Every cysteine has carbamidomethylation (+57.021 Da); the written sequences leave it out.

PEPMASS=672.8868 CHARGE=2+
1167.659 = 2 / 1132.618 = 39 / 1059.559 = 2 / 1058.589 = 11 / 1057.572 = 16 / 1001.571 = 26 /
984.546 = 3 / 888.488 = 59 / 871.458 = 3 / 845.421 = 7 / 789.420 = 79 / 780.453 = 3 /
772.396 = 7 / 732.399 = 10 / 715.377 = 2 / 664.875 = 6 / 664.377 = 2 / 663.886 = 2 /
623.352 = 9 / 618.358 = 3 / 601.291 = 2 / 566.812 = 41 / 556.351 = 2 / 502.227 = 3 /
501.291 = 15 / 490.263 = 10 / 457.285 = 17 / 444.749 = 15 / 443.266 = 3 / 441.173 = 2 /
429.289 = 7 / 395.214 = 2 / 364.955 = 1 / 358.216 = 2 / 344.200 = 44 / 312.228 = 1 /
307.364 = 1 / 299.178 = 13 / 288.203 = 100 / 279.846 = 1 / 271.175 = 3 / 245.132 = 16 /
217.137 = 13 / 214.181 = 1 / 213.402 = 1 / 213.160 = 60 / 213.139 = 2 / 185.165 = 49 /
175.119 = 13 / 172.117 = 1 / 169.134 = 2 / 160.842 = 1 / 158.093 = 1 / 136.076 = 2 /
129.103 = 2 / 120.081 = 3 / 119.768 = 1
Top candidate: VIMLVGNKSDLR
Probability: 99%
Precursor error: -0.3 ppm
Bond coverage: 10 of 11
Measured neutral mass: 1343.759 Da
Order not fixed by the main ion series: S9-D10
Marked peaks: y1-NH3 = 158.09, y1 = 175.12, a2 = 185.17, b2 = 213.16, internal IM-CO = 217.14, internal IM = 245.13, y2-NH3 = 271.18, y2 = 288.20, b3 = 344.20, internal IML = 358.22, y7^2+ = 395.21, a4 = 429.29, y8^2+ = 444.75, b4 = 457.29, y4 = 490.26, y9^2+ = 501.29, b5 = 556.35, y10^2+ = 566.81, y5 = 618.36, y11^2+ = 623.35, p-H2O^2+ = 663.89, p-NH3^2+ = 664.38, y6-NH3 = 715.38, y6 = 732.40, y7-NH3 = 772.40, y7 = 789.42, y8-NH3 = 871.46, y8 = 888.49, y9-NH3 = 984.55, y9 = 1001.57, b10 = 1057.57, y10 = 1132.62

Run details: Biological source: Homo sapiens. Precursor fragmentation: HCD.